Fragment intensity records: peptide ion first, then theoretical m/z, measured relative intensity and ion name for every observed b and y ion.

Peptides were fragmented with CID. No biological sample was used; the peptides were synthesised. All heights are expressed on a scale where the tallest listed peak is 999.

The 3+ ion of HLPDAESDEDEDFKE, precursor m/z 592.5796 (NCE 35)
276.1554 240 y2+
332.1585 70 b6++
375.6745 30 b7++
391.6638 20 y6++
423.2238 60 y3+
433.1880 20 b8++
456.1851 30 y7++
463.2299 30 b4+
497.7093 150 b9++
513.6985 20 y8++
534.2671 80 b5+
538.2507 210 y4+
555.2227 70 b10++
557.2145 190 y9++
619.7440 90 b11++
621.7358 10 y10++
663.3097 160 b6+
667.2933 50 y5+
677.2575 140 b12++
714.7679 20 y12++
750.7917 969 b13++
782.3203 150 y6+
814.8392 999 b14++
819.8363 10 y14++
865.3687 30 b8+
911.3629 40 y7+
994.4113 20 b9+
1026.3898 20 y8+
1113.4219 20 y9+
1353.5077 20 b12+
1500.5762 80 b13+

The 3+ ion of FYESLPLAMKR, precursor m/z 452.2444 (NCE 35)
311.1390 230 b2+
358.2178 180 y6++
414.7598 50 y7++
434.2544 20 y3+
440.1816 50 b3+
458.2758 40 y8++
505.2915 50 y4+
522.7972 999 y9++
604.3288 320 y10++
715.4283 60 y6+

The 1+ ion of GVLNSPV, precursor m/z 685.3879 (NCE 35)
215.1390 80 y2+
270.1812 20 b3+
302.1711 60 y3+
384.2242 60 b4+
416.2140 80 y4+
471.2562 999 b5+
529.2980 130 y5+
568.3090 60 b6+

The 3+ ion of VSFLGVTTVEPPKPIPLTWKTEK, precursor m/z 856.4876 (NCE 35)
334.1761 30 b3+
447.2602 30 b4+
501.7846 30 y8++
504.2816 30 b5+
505.2980 10 y4+
558.3266 10 y9++
603.3501 40 b6+
606.8530 20 y10++
691.3774 20 y5+
704.3978 10 b7+
719.4268 10 y12++
767.9532 420 y13++
783.4505 20 b15++
792.4250 20 y6+
831.9769 20 b16++
832.4745 140 y14++
882.0087 120 y15++
904.5139 10 b9+
932.5326 180 y16++
983.0564 529 y17++
1002.5618 70 y8+
1032.5906 200 y18++
1033.5564 120 b10+
1061.1013 999 y19++
1117.6434 270 y20++
1191.1776 170 y21++
1212.6987 30 y10+
1234.6936 80 y22++

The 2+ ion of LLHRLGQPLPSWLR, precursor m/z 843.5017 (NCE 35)
288.2030 35 y2+
364.2343 128 b3+
409.7534 46 b7++
458.2798 46 b8++
474.2823 46 y3+
498.7849 35 y8++
514.8218 81 b9++
520.3354 221 b4+
527.2957 488 y9++
561.3143 58 y4+
563.3482 46 b10++
583.8376 35 y10++
606.8642 58 b11++
633.4195 81 b5+
658.3671 546 y5+
661.8882 128 y11++
690.4410 256 b6+
699.9039 174 b12++
730.4177 279 y12++
756.4459 151 b13++
771.4512 139 y6+
786.9597 232 y13++
818.4995 581 b7+
868.5040 999 y7+
915.5523 70 b8+
996.5625 151 y8+
1028.6364 767 b9+
1053.5840 685 y9+
1125.6891 35 b10+
1166.6681 790 y10+
1212.7212 81 b11+
1322.7692 23 y11+
1398.8004 93 b12+
1511.8845 349 b13+

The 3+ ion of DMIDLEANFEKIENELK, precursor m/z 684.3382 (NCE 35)
247.0747 40 b2+
360.1588 20 b3+
475.1857 10 b4+
503.2824 10 y4+
588.2698 10 b5+
632.3250 50 y5+
653.8029 10 b11++
667.8512 30 y11++
732.3724 30 y12++
745.4091 20 y6+
788.9145 30 y13++
846.4280 180 y14++
896.4089 10 b15++
902.9700 999 y15++

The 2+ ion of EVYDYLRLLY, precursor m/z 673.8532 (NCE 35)
229.1183 20 b2+
295.1652 40 y2+
408.2493 30 y3+
470.2322 60 b7++
507.2086 30 b4+
526.7742 470 b8++
559.7977 40 y8++
564.3504 160 y4+
583.3162 999 b9++
609.3319 30 y9++
783.3560 60 b6+
840.4978 50 y6+
939.4570 120 b7+
955.5247 60 y7+
1052.5411 380 b8+
1118.5880 100 y8+
1165.6252 240 b9+

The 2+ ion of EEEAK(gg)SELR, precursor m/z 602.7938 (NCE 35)
175.1190 90 y1+
252.6425 80 y4++
259.0925 50 b2+
288.2030 390 y2+
373.7114 70 y5++
388.1351 50 b3+
409.2299 110 y6++
417.2456 150 y3+
459.1722 40 b4+
473.7513 330 y7++
504.2776 999 y4+
515.7380 260 b8++
538.2725 90 y8++
701.3101 210 b5+
746.4155 350 y5+
788.3421 20 b6+
817.4526 170 y6+
917.3847 110 b7+
946.4952 140 y7+
1030.4688 270 b8+
1075.5378 40 y8+

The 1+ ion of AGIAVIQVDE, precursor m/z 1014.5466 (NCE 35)
313.1870 20 b4+
412.2554 140 b5+
490.2144 90 y4+
525.3395 220 b6+
603.2985 150 y5+
653.3981 330 b7+
702.3668 50 y6+
752.4665 999 b8+
773.4039 50 y7+
867.4935 400 b9+
886.4880 10 y8+

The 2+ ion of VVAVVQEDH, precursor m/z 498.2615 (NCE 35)
156.0768 70 y1+
199.1441 250 b2+
270.1812 190 b3+
271.1037 40 y2+
314.1403 20 y5++
369.2496 240 b4+
399.1931 60 y7++
400.1463 90 y3+
448.7273 30 y8++
468.3181 150 b5+
528.2049 190 y4+
596.3766 50 b6+
627.2733 529 y5+
725.4192 30 b7+
726.3417 300 y6+
797.3788 999 y7+
840.4462 100 b8+
896.4472 20 y8+

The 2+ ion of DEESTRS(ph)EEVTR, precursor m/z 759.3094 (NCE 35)
276.1666 30 y2+
375.2350 100 y3+
504.2776 90 y4+
529.2373 10 y8++
572.7534 100 y9++
633.3203 80 y5+
637.2747 30 y10++
701.7960 999 y11++
718.3002 50 b6+
800.3186 30 y6+
885.2986 10 b7+
1143.3838 50 b9+
1144.4994 40 y9+
1242.4521 30 b10+

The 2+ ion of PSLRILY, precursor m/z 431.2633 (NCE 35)
182.0812 350 y1+
185.0921 130 b2+
227.6423 70 b4++
284.1843 120 b5++
295.1652 100 y2+
340.7263 999 b6++
408.2493 100 y3+
454.2773 100 b4+
564.3504 100 y4+
567.3613 240 b5+
677.4344 400 y5+
680.4454 699 b6+
764.4665 450 y6+